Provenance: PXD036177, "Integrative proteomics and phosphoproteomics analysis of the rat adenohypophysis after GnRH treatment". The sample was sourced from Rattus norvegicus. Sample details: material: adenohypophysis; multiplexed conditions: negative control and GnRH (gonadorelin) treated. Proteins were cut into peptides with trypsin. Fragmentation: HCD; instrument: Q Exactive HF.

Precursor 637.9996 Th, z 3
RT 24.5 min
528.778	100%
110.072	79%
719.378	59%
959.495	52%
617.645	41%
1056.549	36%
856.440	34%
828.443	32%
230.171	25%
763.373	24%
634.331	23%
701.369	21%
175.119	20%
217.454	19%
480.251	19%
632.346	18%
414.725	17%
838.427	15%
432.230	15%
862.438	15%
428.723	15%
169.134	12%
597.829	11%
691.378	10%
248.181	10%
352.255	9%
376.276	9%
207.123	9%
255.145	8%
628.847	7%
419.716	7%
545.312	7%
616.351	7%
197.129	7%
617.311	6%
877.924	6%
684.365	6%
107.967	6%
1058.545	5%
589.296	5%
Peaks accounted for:
y10++: 528.778
immonium H: 110.072
b5+: 719.378
y9+: 959.495
y10+: 1056.549
b6+: 856.440
a6+: 828.443
intact tag: 230.171
y7+: 763.373
y6+: 634.331
b5-H2O+: 701.369
y1+: 175.119
y9++: 480.251
b4+: 632.346
b6-H2O+: 838.427
b2+: 432.230
y8+: 862.438
b6++: 428.723
internal PV-CO: 169.134
y2-NH3+: 255.145
b6-H2O++: 419.716
b3+: 545.312
internal PV: 197.129
y6-NH3+: 617.311
First choice: (tmt)-SDISSHPPVEGAYAPR
Conf.: very high, 99%
Competing matches: none found
Mods: a TMT 6/10/11-plex tag on the N-terminus | Molecular formula: C81[13C]4H131N22[15N]O27 | Share of listed intensity explained: 78% | Cleavages seen: 10 of 15 | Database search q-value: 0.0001 | Organism: Rattus norvegicus | Observed mass: 1910.977 Da | Order not shown by the fragments: S1-D2, G11-P15